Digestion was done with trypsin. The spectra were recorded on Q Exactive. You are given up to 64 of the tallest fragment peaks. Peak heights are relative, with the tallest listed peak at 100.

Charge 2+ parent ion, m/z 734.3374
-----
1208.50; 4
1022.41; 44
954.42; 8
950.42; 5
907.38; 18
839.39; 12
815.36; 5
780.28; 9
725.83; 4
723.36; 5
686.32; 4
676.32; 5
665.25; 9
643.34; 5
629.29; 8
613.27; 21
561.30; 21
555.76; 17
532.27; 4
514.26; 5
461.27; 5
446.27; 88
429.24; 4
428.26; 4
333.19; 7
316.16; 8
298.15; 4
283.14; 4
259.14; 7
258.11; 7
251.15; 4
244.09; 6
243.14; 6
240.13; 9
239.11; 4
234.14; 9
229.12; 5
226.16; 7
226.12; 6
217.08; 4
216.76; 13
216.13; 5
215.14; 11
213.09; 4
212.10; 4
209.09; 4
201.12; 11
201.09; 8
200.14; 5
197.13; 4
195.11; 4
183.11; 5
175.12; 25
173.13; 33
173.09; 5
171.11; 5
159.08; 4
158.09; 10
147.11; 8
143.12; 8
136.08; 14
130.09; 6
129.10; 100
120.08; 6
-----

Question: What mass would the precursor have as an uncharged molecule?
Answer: First m/z − 1.00728, then × 2: 1466.660 Da.

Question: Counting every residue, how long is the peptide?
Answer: 12 residues long.

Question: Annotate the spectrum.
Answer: 136.08 is immonium Y | 143.12 is internal IG-CO | 158.09 is y1-NH3 | 159.08 is internal GT | 171.11 is internal IG | 175.12 is y1 | 201.12 is internal DI-CO | 215.14 is a2 | 229.12 is internal DI | 243.14 is b2 | 259.14 is y2-NH3 | 316.16 is y3-NH3 | 333.19 is y3 | 428.26 is y4-H2O | 429.24 is y4-NH3 | 446.27 is y4 | 514.26 is b4 | 555.76 is y9^2 | 561.30 is y5 | 613.27 is y10^2 | 629.29 is b5 | 676.32 is y6 | 725.83 is precursor-NH3^2 | 839.39 is y7 | 907.38 is b7 | 954.42 is y8 | 1022.41 is b8 | 1208.50 is y10-NH3

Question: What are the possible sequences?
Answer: LEDRDYDDIGTR - 99%

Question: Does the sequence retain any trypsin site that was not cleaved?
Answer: 1, located after R4.

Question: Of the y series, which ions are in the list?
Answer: y1, y3, y4, y5, y6, y7, y8, y9 and y10.